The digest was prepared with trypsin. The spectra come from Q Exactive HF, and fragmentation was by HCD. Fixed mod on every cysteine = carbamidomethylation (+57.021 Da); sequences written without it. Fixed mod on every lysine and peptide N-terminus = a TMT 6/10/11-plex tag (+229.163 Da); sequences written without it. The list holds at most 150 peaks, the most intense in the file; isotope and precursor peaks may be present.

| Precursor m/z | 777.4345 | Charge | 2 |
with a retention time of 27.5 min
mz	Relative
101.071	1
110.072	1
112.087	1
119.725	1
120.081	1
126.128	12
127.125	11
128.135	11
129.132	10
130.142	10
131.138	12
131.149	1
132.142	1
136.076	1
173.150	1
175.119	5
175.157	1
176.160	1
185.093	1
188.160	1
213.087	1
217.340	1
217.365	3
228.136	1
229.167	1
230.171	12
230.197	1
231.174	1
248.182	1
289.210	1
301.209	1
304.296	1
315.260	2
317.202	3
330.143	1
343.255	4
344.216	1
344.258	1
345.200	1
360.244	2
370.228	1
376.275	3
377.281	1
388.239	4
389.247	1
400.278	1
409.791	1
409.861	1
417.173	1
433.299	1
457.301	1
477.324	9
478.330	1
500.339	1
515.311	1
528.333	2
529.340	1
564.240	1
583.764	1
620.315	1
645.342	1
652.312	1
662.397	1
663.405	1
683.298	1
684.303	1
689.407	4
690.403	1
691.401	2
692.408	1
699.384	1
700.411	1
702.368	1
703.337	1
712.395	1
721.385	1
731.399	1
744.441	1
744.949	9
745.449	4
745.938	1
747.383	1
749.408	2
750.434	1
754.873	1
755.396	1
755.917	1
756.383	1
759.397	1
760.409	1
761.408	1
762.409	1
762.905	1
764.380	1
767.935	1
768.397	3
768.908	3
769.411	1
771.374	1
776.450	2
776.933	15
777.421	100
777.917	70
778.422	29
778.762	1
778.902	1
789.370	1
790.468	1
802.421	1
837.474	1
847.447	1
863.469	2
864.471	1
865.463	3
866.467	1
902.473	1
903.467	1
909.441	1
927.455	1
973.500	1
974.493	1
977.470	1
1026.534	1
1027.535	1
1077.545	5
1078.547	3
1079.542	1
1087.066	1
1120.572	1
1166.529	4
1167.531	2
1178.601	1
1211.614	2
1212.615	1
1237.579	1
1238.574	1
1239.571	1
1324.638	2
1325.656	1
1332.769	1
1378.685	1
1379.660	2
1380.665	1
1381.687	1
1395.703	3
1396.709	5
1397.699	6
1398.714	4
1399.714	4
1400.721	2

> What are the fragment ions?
[(376.275, "y1"), (477.324, "y2"), (689.407, "y4"), (863.469, "y6"), (1026.534, "y7"), (1211.614, "y9"), (343.255, "b1"), (400.278, "b2"), (528.333, "b3"), (691.401, "b4"), (865.463, "b6"), (1077.545, "b8"), (1178.601, "b9"), (847.447, "b6-H2O"), (315.260, "a1"), (500.339, "a3"), (663.405, "a4"), (837.474, "a6"), (101.071, "imm(Q)"), (136.076, "imm(Y)"), (230.171, "cleaved tag"), (126.128, "tag reporter"), (127.125, "tag reporter"), (128.135, "tag reporter"), (129.132, "tag reporter"), (130.142, "tag reporter"), (131.138, "tag reporter"), (131.149, "tag reporter"), (132.142, "tag reporter M+1"), (231.174, "cleaved tag M+1"), (344.258, "b1 M+1"), (377.281, "y1 M+1"), (478.330, "y2 M+1"), (529.340, "b3 M+1"), (692.408, "b4 M+1"), (864.471, "y6 M+1"), (866.467, "b6 M+1"), (1027.535, "y7 M+1"), (1078.547, "b8 M+1"), (1079.542, "b8 M+2"), (1212.615, "y9 M+1")]

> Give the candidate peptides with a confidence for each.
1. LGQYSSPDTK (99%)

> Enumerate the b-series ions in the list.
b1, b2, b3, b4, b6, b8 and b9.

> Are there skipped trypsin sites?
No.

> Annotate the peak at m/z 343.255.
m/z 343.255 is labelled b1, which refers to the first residue (L), charge 1+.